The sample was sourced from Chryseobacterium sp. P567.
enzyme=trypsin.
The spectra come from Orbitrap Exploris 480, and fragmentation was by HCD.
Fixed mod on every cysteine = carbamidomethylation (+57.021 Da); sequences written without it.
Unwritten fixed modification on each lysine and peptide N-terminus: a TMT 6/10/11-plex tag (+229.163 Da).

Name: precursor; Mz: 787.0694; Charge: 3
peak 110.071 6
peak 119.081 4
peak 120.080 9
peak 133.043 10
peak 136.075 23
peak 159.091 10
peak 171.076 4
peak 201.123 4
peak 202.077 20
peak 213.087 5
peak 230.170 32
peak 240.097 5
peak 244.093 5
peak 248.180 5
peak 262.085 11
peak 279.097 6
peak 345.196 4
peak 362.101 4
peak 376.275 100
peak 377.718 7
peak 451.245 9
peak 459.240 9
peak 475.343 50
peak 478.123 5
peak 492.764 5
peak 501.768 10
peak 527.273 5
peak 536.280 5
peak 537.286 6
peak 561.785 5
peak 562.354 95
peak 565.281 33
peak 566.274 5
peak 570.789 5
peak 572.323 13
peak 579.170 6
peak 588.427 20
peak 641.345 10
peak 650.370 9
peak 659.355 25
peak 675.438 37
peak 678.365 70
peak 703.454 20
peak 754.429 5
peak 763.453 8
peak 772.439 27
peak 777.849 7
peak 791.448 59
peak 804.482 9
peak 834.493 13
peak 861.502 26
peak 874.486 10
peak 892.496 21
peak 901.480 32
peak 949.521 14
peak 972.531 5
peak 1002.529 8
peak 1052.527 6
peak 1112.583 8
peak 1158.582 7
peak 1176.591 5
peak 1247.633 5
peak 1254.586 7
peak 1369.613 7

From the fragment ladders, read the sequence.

The precursor ion at m/z 787.0694 carries charge 3+, so its neutral mass is 2358.186 Da.

y series read C-terminus first; origin at water plus a proton (19.018):
y1 376.275: +357.257 = K(+229.16)
y2 475.343: +99.068 = V
y3 588.427: +113.084 = L/I
y4 703.454: +115.027 = D
y5 834.493: +131.039 = M
y6 949.521: +115.028 = D
y7 1112.583: +163.062 = Y
Subtracting the last y ion from MH+: 1246.61 = a gap of unknown composition

b series, read from the N-terminus, starting from a proton (1.007):
b2 459.240: +458.233 = a gap that may be D + N, after taking off the terminal +229.16 (this step gives no order)
b3 572.323: +113.083 = L/I
b4 659.355: +87.032 = S
b5 772.439: +113.084 = L/I
b6 901.480: +129.041 = E
b7 1002.529: +101.049 = T
b9 1176.591: +174.062 = perhaps S + S
b10 1247.633: +71.042 = A

Putting the steps together: [458.233]LSLET[174.062]AYDMDLVK. This is not a full sequence. I and L are not distinguished.

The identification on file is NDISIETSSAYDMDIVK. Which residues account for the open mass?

458.233 Da is [TMT6plex]-ND, whose residues add up to 458.233.
174.062 Da is SS, whose residues add up to 174.064.
The peptide's calculated mass is 2358.203 Da.

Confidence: 90%
Interpreted peaks: [(136.075, "immonium Y"), (230.170, "tag ion"), (362.101, "int(DMD)"), (376.275, "y1"), (459.240, "b2"), (475.343, "y2"), (572.323, "b3"), (588.427, "y3"), (641.345, "b4-H2O"), (659.355, "b4"), (703.454, "y4"), (754.429, "b5-H2O"), (772.439, "b5"), (834.493, "y5"), (901.480, "b6"), (949.521, "y6"), (1002.529, "b7"), (1112.583, "y7"), (1158.582, "b9-H2O"), (1176.591, "b9"), (1247.633, "b10")]